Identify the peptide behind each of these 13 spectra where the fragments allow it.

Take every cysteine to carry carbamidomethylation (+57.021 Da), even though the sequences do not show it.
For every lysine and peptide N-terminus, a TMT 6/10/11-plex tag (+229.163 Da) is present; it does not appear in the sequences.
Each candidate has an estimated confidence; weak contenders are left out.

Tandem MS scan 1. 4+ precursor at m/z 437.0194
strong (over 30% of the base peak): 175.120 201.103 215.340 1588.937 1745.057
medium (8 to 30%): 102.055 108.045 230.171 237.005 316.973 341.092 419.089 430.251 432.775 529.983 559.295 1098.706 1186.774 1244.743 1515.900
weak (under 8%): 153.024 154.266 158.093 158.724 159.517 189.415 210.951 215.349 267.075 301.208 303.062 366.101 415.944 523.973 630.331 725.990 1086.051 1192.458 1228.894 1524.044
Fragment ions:
175.120: y1
1186.774: y6
301.208: b1
430.251: b2
559.295: b3
630.331: b4
158.093: y1-NH3
1098.706: y5-NH3
1745.057: precursor
102.055: imm E
230.171: intact tag
Candidate: AEEAPEKKR
Estimated probability: 0.99
Lower-ranked matches: none found

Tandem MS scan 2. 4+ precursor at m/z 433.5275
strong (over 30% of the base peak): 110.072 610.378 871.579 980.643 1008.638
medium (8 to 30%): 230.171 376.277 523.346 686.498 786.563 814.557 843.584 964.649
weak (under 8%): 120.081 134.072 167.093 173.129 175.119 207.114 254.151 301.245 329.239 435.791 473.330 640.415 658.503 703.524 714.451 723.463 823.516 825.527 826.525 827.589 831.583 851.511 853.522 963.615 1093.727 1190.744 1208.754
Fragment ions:
376.277: y1
523.346: y2
610.378: y3
723.463: y4
329.239: b1
686.498: b2
814.557: b3
871.579: b4
1008.638: b5
1208.754: b7
1190.744: b7-H2O
301.245: a1
658.503: a2
786.563: a3
843.584: a4
980.643: a5
110.072: imm H
120.081: imm F
230.171: intact tag
Candidate: VKQGHISFK
Estimated probability: 0.99
Lower-ranked matches: none found

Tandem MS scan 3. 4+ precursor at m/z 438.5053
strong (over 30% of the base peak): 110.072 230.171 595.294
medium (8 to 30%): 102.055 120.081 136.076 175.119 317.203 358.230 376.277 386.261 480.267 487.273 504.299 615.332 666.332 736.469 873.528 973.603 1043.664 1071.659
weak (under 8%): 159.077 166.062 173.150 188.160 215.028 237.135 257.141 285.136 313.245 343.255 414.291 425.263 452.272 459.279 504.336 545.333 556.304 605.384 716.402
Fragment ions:
175.119: y1
736.469: y4
873.528: y5
317.203: b1
480.267: b2
595.294: b3
666.332: b4
452.272: a2
237.135: int VH
257.141: int HF-CO
285.136: int HF
110.072: imm H
120.081: imm F
136.076: imm Y
230.171: intact tag
Candidate: SYDALVHFGKR
Estimated probability: 0.99
Lower-ranked matches: none found

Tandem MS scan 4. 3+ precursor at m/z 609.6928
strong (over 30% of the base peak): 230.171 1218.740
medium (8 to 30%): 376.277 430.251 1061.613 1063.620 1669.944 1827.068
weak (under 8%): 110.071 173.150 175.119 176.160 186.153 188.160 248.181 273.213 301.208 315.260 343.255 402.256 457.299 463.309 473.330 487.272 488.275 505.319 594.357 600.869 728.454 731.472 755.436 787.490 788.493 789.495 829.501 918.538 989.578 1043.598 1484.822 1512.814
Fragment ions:
376.277: y1
505.319: y2
829.501: y5
1484.822: y10
343.255: b1
457.299: b2
594.357: b3
315.260: a1
1827.068: precursor
110.071: imm H
230.171: intact tag
Candidate: INHTFRPQVEK
Estimated probability: 0.90
Lower-ranked matches: none found

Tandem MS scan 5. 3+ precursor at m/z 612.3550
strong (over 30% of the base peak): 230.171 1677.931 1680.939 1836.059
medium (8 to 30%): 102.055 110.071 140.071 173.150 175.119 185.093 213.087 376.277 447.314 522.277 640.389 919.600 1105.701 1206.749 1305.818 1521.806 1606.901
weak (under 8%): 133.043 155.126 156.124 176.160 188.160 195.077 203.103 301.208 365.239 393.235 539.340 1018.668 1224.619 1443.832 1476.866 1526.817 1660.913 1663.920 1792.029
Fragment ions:
376.277: y1
539.340: y2
640.389: y3
393.235: b1
522.277: b2
365.239: a1
102.055: imm E
230.171: intact tag
Candidate: YETTNKTYK
Estimated probability: 0.90
Lower-ranked matches: none found

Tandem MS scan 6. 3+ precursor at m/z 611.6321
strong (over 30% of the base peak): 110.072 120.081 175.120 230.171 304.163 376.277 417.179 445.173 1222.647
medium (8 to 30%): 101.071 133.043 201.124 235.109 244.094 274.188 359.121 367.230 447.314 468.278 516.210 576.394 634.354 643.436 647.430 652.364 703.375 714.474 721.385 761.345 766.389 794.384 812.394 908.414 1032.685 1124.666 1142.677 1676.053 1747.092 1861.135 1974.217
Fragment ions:
175.120: y1
304.163: y2
761.345: y6
908.414: y7
367.230: b1
468.278: b2
652.364: b4
812.394: b5
634.354: b4-H2O
794.384: b5-H2O
101.071: imm Q
110.072: imm H
120.081: imm F
133.043: imm C(cam)
230.171: intact tag
Candidate: HTPSCLFQDVDER
Estimated probability: 0.99
Lower-ranked matches: none found

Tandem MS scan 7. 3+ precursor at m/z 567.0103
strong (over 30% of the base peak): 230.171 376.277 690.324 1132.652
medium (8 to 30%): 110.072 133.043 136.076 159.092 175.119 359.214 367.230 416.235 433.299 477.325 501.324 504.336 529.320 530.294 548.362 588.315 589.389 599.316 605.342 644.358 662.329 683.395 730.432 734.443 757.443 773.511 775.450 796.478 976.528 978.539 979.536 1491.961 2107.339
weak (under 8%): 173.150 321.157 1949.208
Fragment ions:
376.277: y1
504.336: y2
730.432: y4
644.358: b4
757.443: b5
230.171: intact tag
Candidate: AQSQLLVPEQK
Estimated probability: 0.90
Lower-ranked matches: none found

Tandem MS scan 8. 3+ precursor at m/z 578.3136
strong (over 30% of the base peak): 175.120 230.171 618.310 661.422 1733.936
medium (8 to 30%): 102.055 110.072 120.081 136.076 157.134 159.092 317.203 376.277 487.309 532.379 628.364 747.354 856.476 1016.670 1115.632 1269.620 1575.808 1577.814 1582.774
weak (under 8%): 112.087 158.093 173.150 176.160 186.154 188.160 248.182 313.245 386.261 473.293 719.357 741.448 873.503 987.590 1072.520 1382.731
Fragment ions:
175.120: y1
532.379: y2
661.422: y3
873.503: y5
1115.632: y7
317.203: b1
618.310: b3
747.354: b4
1072.520: b7
158.093: y1-NH3
856.476: y5-NH3
719.357: a4
102.055: imm E
112.087: imm R-NH3
159.092: imm W
230.171: intact tag
Candidate: SWDELPDEKR
Estimated probability: 0.99
Lower-ranked matches: none found

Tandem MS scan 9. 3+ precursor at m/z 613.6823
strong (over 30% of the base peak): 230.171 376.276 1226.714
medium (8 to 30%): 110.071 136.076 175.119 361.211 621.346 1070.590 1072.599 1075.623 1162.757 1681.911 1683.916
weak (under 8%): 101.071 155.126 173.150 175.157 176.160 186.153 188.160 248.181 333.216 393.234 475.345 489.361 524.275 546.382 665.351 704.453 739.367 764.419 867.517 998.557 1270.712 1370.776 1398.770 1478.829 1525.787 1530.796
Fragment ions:
376.276: y1
665.351: y3
764.419: y4
1478.829: y8
361.211: b1
1075.623: b5
333.216: a1
230.171: intact tag
Candidate: MLEKDVCEK
Estimated probability: 0.99
Lower-ranked matches: none found

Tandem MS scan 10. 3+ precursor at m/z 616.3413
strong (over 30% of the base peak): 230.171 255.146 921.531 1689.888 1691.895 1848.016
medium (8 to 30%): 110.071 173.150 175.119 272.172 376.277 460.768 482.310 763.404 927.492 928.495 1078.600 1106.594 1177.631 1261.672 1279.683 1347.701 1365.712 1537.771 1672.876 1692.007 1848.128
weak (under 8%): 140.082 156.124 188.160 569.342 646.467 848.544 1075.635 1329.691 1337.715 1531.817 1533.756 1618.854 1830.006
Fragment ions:
175.119: y1
272.172: y2
482.310: y4
569.342: y5
927.492: y9
460.768: b4++
1106.594: b6
1177.631: b7
1365.712: b9
255.146: y2-NH3
1347.701: b9-H2O
646.467: a2
1078.600: a6
1337.715: a9
230.171: intact tag
Candidate: SKMDGEATSPLPR
Estimated probability: 0.99
Lower-ranked matches: none found

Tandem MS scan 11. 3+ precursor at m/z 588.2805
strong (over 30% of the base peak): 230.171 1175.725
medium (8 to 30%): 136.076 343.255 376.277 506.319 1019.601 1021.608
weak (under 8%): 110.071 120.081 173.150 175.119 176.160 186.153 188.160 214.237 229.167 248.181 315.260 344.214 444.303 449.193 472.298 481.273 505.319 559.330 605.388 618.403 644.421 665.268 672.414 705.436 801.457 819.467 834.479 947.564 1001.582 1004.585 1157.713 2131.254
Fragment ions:
175.119: y1
449.193: y3
665.268: y5
343.255: b1
506.319: b2
605.388: b3
315.260: a1
136.076: imm Y
230.171: intact tag
Candidate: LYVYNTDTDNCR
Estimated probability: 0.99
Lower-ranked matches: none found

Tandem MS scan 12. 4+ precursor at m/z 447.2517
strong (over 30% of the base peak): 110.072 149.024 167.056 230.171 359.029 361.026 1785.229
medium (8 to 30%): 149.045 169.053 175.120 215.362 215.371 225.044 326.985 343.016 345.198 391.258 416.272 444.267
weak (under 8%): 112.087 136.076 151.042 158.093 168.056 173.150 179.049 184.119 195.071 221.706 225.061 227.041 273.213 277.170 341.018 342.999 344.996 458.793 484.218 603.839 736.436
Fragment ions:
175.120: y1
345.198: b1
444.267: b2
158.093: y1-NH3
416.272: a2
110.072: imm H
112.087: imm R-NH3
230.171: intact tag
Candidate: DVHLSKEQESR
Estimated probability: 0.90
Lower-ranked matches: none found

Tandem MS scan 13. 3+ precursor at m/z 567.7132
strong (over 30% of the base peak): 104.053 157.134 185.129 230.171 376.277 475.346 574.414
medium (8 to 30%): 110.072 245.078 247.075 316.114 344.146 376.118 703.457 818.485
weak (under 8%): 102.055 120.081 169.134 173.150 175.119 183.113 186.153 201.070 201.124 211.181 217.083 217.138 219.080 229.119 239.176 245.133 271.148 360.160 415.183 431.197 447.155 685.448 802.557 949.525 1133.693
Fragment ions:
376.277: y1
475.346: y2
230.171: intact tag
Candidate: SKGVPVISVK
Estimated probability: 0.60
Lower-ranked matches: none found

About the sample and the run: Origin (species): Homo sapiens. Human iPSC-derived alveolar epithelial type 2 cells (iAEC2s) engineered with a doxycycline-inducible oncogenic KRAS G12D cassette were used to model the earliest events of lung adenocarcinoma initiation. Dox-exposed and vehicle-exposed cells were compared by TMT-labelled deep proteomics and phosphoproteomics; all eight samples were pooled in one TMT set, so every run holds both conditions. Digestion enzyme: trypsin. The instrument in this experiment was Q Exactive HF-X. Peaks come from MaxQuant's processed lists, in which most multiply charged fragments are given as 1+.